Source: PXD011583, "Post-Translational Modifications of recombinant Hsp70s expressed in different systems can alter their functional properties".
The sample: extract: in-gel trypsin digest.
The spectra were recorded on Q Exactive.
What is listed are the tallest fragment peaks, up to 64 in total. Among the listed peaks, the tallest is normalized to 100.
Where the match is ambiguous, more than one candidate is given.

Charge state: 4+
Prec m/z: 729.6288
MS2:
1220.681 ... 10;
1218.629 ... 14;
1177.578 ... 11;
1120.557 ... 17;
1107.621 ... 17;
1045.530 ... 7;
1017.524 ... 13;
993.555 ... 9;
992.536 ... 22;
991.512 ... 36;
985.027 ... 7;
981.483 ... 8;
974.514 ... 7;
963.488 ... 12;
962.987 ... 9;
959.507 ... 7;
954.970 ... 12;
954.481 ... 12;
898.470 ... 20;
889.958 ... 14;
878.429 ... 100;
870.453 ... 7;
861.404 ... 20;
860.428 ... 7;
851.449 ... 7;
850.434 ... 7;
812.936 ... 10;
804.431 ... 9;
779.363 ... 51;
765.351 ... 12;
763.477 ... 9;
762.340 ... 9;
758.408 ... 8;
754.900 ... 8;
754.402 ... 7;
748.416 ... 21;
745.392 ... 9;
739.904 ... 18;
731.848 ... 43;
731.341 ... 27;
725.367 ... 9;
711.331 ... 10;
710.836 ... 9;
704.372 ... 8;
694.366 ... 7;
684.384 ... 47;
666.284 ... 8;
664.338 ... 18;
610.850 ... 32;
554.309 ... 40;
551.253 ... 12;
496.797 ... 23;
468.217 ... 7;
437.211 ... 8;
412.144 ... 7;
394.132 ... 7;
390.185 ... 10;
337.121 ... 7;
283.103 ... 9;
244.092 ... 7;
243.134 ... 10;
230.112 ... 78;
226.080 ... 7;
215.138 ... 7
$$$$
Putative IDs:
  LGEHNIN(deam)VLEGNEQFIDAAN(deam)IIKHPK, 0.98
Modifications: deamidation on N7 and deamidation on N20; Chemical formula: C129H203N35O42; Theoretical neutral mass: 2914.4825 Da; Intensity explained: 65%; Bond coverage: 14 of 25
Assigned peaks: y9(2+) (496.797), y10 (1107.621), y10(2+) (554.309), y11 (1220.681), y11(2+) (610.850), y12(2+) (684.384), y13(2+) (748.416), y14(2+) (812.936), y16(2+) (898.470), y17(2+) (962.987), b4 (437.211), b5 (551.253), b6 (664.338), b7 (779.363), b7(2+) (390.185), b8 (878.429), b9 (991.512), b10 (1120.557), b11 (1177.578), b13(2+) (710.836), y13-NH3(2+) (739.904), y14-NH3(2+) (804.431), y16-NH3(2+) (889.958), y17-NH3(2+) (954.481), b7-NH3 (762.340), b8-H2O (860.428), b8-NH3 (861.404), a8 (850.434), precursor-NH3(4+) (725.367), int LE-CO (215.138), int NE-H2O (226.080), int LE (243.134), int NE (244.092), b13(2+) M+1 (711.331), a8 M+1 (851.449), y17-NH3(2+) M+1 (954.970), y17(2+) M+1 (963.488)